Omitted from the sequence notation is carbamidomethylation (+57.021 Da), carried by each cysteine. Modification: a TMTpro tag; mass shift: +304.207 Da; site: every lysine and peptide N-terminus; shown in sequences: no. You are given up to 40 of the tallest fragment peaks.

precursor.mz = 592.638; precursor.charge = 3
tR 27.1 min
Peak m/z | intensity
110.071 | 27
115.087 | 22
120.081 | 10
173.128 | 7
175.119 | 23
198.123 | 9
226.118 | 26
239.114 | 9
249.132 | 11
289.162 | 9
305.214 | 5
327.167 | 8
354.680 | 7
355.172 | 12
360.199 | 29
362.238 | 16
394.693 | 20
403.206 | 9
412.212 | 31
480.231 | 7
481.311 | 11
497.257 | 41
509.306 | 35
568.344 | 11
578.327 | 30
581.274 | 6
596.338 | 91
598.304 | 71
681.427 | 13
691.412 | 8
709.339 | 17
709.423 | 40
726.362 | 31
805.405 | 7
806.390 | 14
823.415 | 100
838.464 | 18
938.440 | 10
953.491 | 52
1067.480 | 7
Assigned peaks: 175.12 = y1 +R, 289.16 = y2 +N, 360.20 = y3 +A, 497.26 = y4 +H, 249.13 = y4(2+), 598.30 = y5 +T, 726.36 = y6 +Q, 823.42 = y7 +P, 412.21 = y7(2+), 938.44 = y8 +D, 1067.48 = y9 +E, 362.24 = b1 +G, 509.31 = b2 +F, 596.34 = b3 +S, 709.42 = b4 +L, 838.46 = b5 +E, 953.49 = b6 +D, 480.23 = y4-NH3, 581.27 = y5-NH3, 709.34 = y6-NH3, 354.68 = y6-H2O(2+), 355.17 = y6-NH3(2+), 805.41 = y7-H2O, 806.39 = y7-NH3, 403.21 = y7-H2O(2+), 578.33 = b3-H2O, 691.41 = b4-H2O, 481.31 = a2, 568.34 = a3, 681.43 = a4, 198.12 = int PQ-CO, 226.12 = int PQ, 239.11 = int TH, 327.17 = int PQT, 110.07 = immonium H, 120.08 = immonium F, 305.21 = cleaved tag
Proposed sequence: GFSLEDPQTHANR
Confidence: near certain, 99%
Chemical formula: C70[13C]7H119N21[15N]2O25
Matched intensity: 95%
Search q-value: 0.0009
Protein: Heat shock protein HSP 90-alpha (HSP90AA1, P07900)
Location: 675-687
Measured neutral mass: 1774.892 Da
Peptide ends: one end was not made by the enzyme

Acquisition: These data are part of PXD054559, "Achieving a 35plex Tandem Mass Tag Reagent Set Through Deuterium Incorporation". Sample source (organism): Homo sapiens. Sample details: material: cells. Proteins were cut into peptides with trypsin. Ions fragmented via HCD.